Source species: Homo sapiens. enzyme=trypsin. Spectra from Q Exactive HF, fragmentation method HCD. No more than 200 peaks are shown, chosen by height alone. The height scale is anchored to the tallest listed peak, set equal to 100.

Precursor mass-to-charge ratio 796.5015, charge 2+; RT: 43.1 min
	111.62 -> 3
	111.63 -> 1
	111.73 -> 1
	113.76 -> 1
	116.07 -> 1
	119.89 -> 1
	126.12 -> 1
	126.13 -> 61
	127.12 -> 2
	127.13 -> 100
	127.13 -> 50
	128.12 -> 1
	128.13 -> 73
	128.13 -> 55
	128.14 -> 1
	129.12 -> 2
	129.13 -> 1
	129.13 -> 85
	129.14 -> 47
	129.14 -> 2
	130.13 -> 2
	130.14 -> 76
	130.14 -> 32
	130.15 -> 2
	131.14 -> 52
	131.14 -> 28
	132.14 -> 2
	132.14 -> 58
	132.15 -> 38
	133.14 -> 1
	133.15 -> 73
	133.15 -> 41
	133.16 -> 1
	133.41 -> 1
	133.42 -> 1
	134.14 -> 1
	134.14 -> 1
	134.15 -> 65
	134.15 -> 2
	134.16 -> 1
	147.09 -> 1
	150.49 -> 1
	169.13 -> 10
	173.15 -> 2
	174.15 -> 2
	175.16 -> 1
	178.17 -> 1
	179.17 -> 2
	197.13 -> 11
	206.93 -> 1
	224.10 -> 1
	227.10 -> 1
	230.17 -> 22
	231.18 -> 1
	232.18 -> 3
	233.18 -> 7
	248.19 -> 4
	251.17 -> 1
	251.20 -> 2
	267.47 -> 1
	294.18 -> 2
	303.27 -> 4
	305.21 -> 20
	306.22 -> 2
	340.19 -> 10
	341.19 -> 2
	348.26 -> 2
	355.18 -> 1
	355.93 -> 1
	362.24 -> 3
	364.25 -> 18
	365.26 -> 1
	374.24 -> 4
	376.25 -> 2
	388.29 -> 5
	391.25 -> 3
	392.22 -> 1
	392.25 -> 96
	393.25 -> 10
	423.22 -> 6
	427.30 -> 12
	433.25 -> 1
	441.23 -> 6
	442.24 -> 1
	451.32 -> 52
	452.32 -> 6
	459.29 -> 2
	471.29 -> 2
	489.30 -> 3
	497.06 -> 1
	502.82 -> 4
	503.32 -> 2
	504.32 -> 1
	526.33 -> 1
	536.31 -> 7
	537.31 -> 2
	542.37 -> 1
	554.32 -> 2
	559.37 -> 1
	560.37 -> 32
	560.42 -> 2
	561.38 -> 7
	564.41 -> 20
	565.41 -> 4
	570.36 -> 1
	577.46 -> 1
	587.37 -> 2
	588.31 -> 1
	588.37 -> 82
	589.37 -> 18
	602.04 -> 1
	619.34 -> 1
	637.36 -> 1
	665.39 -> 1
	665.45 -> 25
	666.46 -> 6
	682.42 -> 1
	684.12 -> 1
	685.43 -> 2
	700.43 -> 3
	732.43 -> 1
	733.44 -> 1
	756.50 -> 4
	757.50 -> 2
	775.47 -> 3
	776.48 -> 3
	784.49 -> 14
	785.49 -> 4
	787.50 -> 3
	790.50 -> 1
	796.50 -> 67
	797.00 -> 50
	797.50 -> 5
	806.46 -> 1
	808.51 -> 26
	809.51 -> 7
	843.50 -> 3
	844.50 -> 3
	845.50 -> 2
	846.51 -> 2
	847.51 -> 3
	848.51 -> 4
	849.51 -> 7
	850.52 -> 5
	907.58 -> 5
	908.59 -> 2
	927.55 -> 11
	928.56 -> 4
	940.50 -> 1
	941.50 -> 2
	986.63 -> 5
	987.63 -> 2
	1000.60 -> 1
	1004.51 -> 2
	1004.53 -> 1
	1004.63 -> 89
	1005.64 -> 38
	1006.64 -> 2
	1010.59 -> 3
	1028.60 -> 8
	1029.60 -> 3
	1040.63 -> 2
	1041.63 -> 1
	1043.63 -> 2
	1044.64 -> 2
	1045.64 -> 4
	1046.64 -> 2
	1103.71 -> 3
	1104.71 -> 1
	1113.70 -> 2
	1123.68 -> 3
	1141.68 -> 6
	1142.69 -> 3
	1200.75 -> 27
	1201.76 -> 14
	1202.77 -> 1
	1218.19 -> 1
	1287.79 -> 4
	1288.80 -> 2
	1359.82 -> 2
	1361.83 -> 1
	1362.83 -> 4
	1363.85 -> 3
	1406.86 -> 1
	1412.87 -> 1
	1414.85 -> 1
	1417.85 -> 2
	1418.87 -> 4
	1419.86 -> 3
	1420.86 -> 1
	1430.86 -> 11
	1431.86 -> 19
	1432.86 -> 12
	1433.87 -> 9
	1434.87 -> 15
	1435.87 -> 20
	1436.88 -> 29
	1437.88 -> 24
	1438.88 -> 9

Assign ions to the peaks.
  451.32 y1+ +K[TMTpro]
  564.41 y2+ +L
  665.45 y3+ +T
  808.51 y4+ +E[Methyl]
  907.58 y5+ +V
  1004.63 y6+ +P
  502.82 y6++
  1103.71 y7+ +V
  1200.75 y8+ +P
  392.25 b1+ +[TMTpro]-S
  489.30 b2+ +P
  588.37 b3+ +V
  685.43 b4+ +P
  784.49 b5+ +V
  927.55 b6+ +E[Methyl]
  1028.60 b7+ +T
  1141.68 b8+ +L
  790.50 y4-H2O+
  986.63 y6-H2O+
  471.29 b2-H2O+
  570.36 b3-H2O+
  1010.59 b7-H2O+
  1123.68 b8-H2O+
  364.25 a1+
  560.37 a3+
  756.50 a5+
  1000.60 a7+
  787.50 precursor-H2O++
  796.50 precursor++
  169.13 internal PV-CO
  197.13 internal PV
  294.18 internal PVP
  340.19 internal PVE[Methyl]
  393.25 internal PVPV
  441.23 internal PVE[Methyl]T
  536.31 internal PVPVE[Methyl]
  554.32 internal PVE[Methyl]TL
  637.36 internal PVPVE[Methyl]T
  305.21 intact tag
  126.12 reporter ion
  126.13 reporter ion
  127.12 reporter ion
  127.13 reporter ion
  127.13 reporter ion
  128.12 reporter ion
  128.13 reporter ion
  128.13 reporter ion
  128.14 reporter ion
  129.13 reporter ion
  129.13 reporter ion
  129.14 reporter ion
  129.14 reporter ion
  130.13 reporter ion
  130.14 reporter ion
  130.14 reporter ion
  130.15 reporter ion
  131.14 reporter ion
  131.14 reporter ion
  132.14 reporter ion
  132.14 reporter ion
  132.15 reporter ion
  133.14 reporter ion
  133.15 reporter ion
  133.15 reporter ion
  133.16 reporter ion
  134.14 reporter ion
  134.14 reporter ion
  134.15 reporter ion
  134.15 reporter ion
  134.16 reporter ion
  306.22 intact tag isotope
  341.19 internal PVE[Methyl] isotope
  365.26 a1+ isotope
  442.24 internal PVE[Methyl]T isotope
  452.32 y1+ isotope
  503.32 y6++ isotope
  537.31 internal PVPVE[Methyl] isotope
  561.38 a3+ isotope
  565.41 y2+ isotope
  589.37 b3+ isotope
  666.46 y3+ isotope
  757.50 a5+ isotope
  785.49 b5+ isotope
  797.00 precursor++ isotope
  797.50 precursor++ 2nd isotope
  809.51 y4+ isotope
  908.59 y5+ isotope
  928.56 b6+ isotope
  987.63 y6-H2O+ isotope
  1005.64 y6+ isotope
  1006.64 y6+ 2nd isotope
  1029.60 b7+ isotope
  1104.71 y7+ isotope
  1142.69 b8+ isotope
  1201.76 y8+ isotope

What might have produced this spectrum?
{"[TMTpro]-SPVPVE[Methyl]TLK[TMTpro]": "very likely"}